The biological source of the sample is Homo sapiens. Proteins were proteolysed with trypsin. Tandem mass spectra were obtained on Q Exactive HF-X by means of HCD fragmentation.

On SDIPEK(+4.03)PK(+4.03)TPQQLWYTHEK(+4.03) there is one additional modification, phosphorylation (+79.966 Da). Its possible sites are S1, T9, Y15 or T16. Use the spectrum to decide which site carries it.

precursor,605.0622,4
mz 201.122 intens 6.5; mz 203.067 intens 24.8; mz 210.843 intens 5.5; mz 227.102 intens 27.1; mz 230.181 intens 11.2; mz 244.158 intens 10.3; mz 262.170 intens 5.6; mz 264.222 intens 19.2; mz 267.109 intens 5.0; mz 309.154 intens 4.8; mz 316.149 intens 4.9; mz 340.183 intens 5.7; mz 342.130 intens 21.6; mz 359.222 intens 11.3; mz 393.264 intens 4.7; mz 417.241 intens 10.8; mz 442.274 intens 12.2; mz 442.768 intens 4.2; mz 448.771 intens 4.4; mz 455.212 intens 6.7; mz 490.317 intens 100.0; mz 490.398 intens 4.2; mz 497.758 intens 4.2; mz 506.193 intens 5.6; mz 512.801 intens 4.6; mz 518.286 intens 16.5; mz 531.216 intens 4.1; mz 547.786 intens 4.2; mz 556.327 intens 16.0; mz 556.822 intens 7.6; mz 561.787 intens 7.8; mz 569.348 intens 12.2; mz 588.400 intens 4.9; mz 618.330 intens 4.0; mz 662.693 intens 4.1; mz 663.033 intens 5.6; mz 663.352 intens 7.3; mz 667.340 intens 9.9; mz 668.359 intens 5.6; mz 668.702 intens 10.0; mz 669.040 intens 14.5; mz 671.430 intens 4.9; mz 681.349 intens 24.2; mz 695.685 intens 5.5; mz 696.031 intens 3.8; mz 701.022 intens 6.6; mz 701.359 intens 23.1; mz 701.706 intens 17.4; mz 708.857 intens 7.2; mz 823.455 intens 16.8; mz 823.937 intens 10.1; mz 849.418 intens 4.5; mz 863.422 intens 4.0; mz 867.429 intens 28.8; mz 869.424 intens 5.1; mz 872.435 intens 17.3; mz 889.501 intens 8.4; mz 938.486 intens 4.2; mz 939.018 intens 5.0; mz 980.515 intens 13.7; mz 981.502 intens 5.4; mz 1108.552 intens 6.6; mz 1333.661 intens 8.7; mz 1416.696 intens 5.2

Localization to T9 is in line with y5 at 681.349, y6 at 867.429 and y7 at 980.515; localization to Y15 is not. A modification at T9 accounts for y4 at 518.286, y5 at 681.349 and y6 at 867.429, whereas one at T16 does not. Judged by b2 at 203.067, y16^3 at 701.359 and y13^2 at 872.435, the fit is to T9 and not to S1. T9 bears the modification, and the peptide is SDIPEK(+4.03)PK(+4.03)T(+79.97)PQQLWYTHEK(+4.03).

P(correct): 99%
Fragment annotation:
- b2, 203.067
- y2-H2O, 262.170
- b3, 316.149
- internal-IPE, 340.183
- internal-PEK(+4.03), 359.222
- y3, 417.241
- internal-DIPE, 455.212
- y4, 518.286
- internal-YTHE, 531.216
- y5-H2O, 663.352
- y10^2, 667.340
- y5, 681.349
- y16^3, 701.359
- y11-H3PO4^2, 708.857
- y13-H3PO4^2, 823.455
- y6-H2O, 849.418
- y13-H2O^2, 863.422
- y6, 867.429
- y13^2, 872.435
- y14-H3PO4^2, 889.501
- y14^2, 938.486
- y7, 980.515
- y8, 1108.552
- y10, 1333.661
- y11-H3PO4, 1416.696